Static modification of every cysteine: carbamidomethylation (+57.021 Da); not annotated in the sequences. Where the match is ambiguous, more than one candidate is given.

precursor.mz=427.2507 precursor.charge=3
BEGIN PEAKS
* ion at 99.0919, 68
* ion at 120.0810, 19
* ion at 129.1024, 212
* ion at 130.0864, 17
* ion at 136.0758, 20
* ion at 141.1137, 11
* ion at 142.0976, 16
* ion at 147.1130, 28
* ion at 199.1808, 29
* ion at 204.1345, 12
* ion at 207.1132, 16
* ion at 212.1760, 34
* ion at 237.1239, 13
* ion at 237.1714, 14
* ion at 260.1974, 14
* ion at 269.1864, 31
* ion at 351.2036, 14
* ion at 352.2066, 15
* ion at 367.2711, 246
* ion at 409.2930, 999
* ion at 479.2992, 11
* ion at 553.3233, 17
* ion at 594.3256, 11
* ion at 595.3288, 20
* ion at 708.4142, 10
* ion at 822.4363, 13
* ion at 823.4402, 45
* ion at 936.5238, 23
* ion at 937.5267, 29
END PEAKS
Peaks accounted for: none made
Best hit: no reliable match
Neutral mass: 1278.730 Da

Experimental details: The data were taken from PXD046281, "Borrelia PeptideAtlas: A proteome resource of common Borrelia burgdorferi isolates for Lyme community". Sampled organism(s): Borreliella burgdorferi. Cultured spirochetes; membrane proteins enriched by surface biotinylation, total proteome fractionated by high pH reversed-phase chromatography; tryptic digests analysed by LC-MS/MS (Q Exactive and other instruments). Sample conditions: run type: fraction series; strain: B31-5A4; extract: total proteome, high pH reversed-phase fractionation; fraction: fraction 14.